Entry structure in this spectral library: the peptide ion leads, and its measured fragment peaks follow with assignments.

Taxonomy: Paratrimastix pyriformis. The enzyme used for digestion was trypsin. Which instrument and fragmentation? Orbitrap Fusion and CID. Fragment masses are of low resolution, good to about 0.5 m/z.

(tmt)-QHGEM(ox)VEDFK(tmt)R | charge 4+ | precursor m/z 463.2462
230.14 7
234.19 8
248.30 9 "b2++"
249.33 4
276.63 5
339.94 3
340.62 52 "y3++"
342.38 3
358.32 5 "b1+"
396.37 3
397.67 5
398.60 3
399.39 10
414.72 5
415.57 5
417.60 9
419.25 3
425.52 6
431.35 13
432.07 13
433.29 5
436.34 3
437.04 3
440.55 4
441.53 10
442.59 21
443.40 4
446.09 27
447.45 100
448.52 7
450.40 12
451.04 5
451.68 6
452.63 5
453.93 10
454.82 21
457.41 21
458.18 6
474.28 3
489.89 3
495.29 12 "b2+"
497.05 3
511.77 6
528.05 4
529.05 5
535.89 4
553.41 6
554.14 5
556.45 4
558.82 6
559.98 4
565.03 4
570.80 4
580.15 6
585.31 12 "y7++"
586.47 32 "b8++"
588.58 4
611.16 3
615.29 4
618.11 3
646.33 9
650.25 4
678.26 6
678.95 7
ID confidence: fairly confident

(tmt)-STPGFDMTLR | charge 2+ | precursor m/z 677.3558
230.22 15
289.21 5 "a1+"
303.26 5
317.31 14 "b1+"
331.25 9
332.26 8
374.16 4
376.41 5
377.35 4
388.37 5
389.39 8 "y3+"
390.26 5
400.27 4 "b2-H2O+"
418.35 23 "b2+"
432.29 18
433.32 21
473.39 5
502.41 21 "y4-H2O+"
517.38 6
518.38 12
519.74 5
520.36 88 "y4+"
524.60 5
528.38 11
545.41 14
546.36 40
563.43 6
564.38 14
572.26 7
573.27 5
574.51 4
629.14 5
631.22 7
632.68 5
633.47 9
645.31 13
646.41 9
655.41 53
656.39 13
659.48 44
661.36 10
662.33 6
664.74 10
665.72 7
667.56 5
668.48 45 "precursor-H2O++"
719.42 7 "b5+"
779.32 5
780.96 8
833.45 5
834.46 100 "b6+"
936.56 41 "y8+"
965.47 6 "b7+"
996.61 6
1037.60 10 "y9+"
1048.60 5 "b8-H2O+"
1066.62 10 "b8+"
1124.73 13
1179.73 10 "b9+"
1195.81 12
1196.72 14
1197.71 8
1198.70 18
1199.71 12
ID confidence: confident

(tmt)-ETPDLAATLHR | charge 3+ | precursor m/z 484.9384
175.16 11 "y1+"
213.10 6 "y3++"
230.29 4
254.90 3
263.67 12 "y4++"
285.96 5
286.83 3
290.35 6
299.23 22 "y5++"
312.21 26 "y2+"
313.22 3
325.94 12
334.78 20 "y6++"
336.64 5
370.25 6
376.31 4
382.37 9 "y7-H2O++"
384.18 6 "b5-H2O++"
391.37 31 "y7++"
393.24 50 "b5++"
393.89 7
419.69 7 "b6-H2O++"
425.32 35 "y3+"
426.51 7 "y3+ isotope"
428.83 72 "b6++"
442.26 4 "b2-H2O+"
455.11 3
460.26 15 "b2+"
464.26 21 "b7++"
470.38 4
473.36 26
475.88 6
478.99 53 "precursor-H2O+++"
505.83 17 "b8-H2O++"
508.36 10 "y4-H2O+"
514.86 14 "b8++"
526.34 73 "y4+"
527.40 14 "y4+ isotope"
532.05 5
562.27 9 "b9-H2O++"
569.69 8
579.59 21
588.84 5
593.45 17
594.59 63
597.34 96 "y5+"
598.39 15 "y5+ isotope"
603.43 8
638.80 3
640.00 19 "b10++"
650.39 11 "y6-H2O+"
651.56 3 "y6-H2O+ isotope"
668.36 36 "y6+"
669.48 8 "y6+ isotope"
671.03 4
672.31 100 "b4+"
673.62 21
682.85 6
683.60 4
781.50 3 "y7+"
785.59 70
856.45 16 "b6+"
857.57 5 "b6+ isotope"
927.41 3 "b7+"
ID confidence: confident

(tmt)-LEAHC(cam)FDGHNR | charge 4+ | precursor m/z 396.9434
167.19 2
175.24 2 "y1+"
178.12 2
195.28 6
209.25 3
213.79 11 "y3++"
224.81 12
233.63 4
242.27 65 "y4++"
242.90 9
272.24 6
280.22 3
282.28 1
289.33 23 "y2+"
290.34 3
308.29 2
326.84 14
327.52 2
340.89 11 "b4++"
342.34 5
343.51 3
348.37 15 "y8+++"
349.48 2
360.26 4
364.27 3
365.30 3
366.06 17
371.95 68 "y9+++"
373.33 8 "y6++"
375.45 2
385.70 2
388.22 5
406.92 4
411.88 1
417.81 4
420.93 10 "b5++"
423.59 14
426.29 3 "y3+"
427.17 2
433.01 6
435.77 4
444.25 9 "a2+ or y7-H2O++"
444.90 8
448.91 2
453.35 31 "y7++"
471.16 5
472.34 38 "b2+"
473.37 5 "b2+ isotope"
476.96 4
480.40 1
483.27 4 "y4+"
494.43 4 "b6++"
502.87 1
515.52 1
521.94 5 "y8++"
543.29 19 "b3+"
544.44 3 "b3+ isotope"
551.14 2
551.94 100 "b7++"
560.20 2
580.38 12 "b8++"
598.29 4 "y5+"
631.24 2
680.33 4 "b4+"
ID confidence: confident

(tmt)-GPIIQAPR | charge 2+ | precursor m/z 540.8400
166.08 10
175.16 7 "y1+"
212.29 8
230.21 28
255.18 39
259.26 12 "a1+"
272.27 13 "y2+"
287.29 30 "b1+"
305.73 7
308.21 5
309.15 7
326.16 42 "y3-NH3+"
343.27 11 "y3+"
362.50 5
376.36 5
393.35 4
405.25 6
428.47 5
433.26 8
454.21 5 "y4-NH3+"
469.32 8 "a3+"
471.25 14 "y4+"
486.11 20
497.30 46 "b3+"
502.19 5
505.10 6
508.50 28
510.23 9
510.97 7
514.25 5
516.45 6
518.68 7
519.83 27
523.04 14
524.26 15
525.28 10
526.10 6
528.98 6
531.99 62 "precursor-H2O++"
534.96 9
570.88 6
582.40 10 "a4+"
584.37 10 "y5+"
595.30 17
610.33 37 "b4+"
697.29 4
710.39 5
732.72 5
733.72 5
738.40 70 "b5+"
755.33 41
781.53 14 "a6+"
794.54 58 "y7+"
809.52 100 "b6+"
810.92 5
851.56 36
906.60 11 "b7+"
908.52 5
915.43 30
922.53 44
923.59 59
924.56 23
925.58 44
926.63 51
ID confidence: confident

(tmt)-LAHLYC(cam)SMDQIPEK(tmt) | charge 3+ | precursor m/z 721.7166
230.28 1
301.53 4
332.74 1
376.30 3 "y1+"
414.35 6 "b2+"
480.21 2
483.44 2
492.48 1
494.22 3 "b6++"
505.34 2 "y2+"
528.76 4 "b7-H2O++"
537.79 2
551.37 4 "b3+"
557.16 1
561.36 4
584.50 2
589.36 1
594.30 3 "b8-H2O++"
601.28 3
602.35 78 "y3+"
603.50 7
604.47 1
632.36 5
651.67 1
660.84 17 "b9++"
664.34 4 "b4+"
669.24 9 "y9++"
689.75 2
699.17 1
700.22 2
703.47 1
710.64 3
712.89 2
715.49 4 "y4+"
758.41 1
767.44 10
772.57 4 "b11-H2O++"
781.48 100 "b11++"
826.43 1
827.67 4 "b5+"
843.54 2 "y5+"
894.51 1
958.56 4 "y6+"
959.58 2 "y6+ isotope"
1561.84 2 "b11+"
ID confidence: confident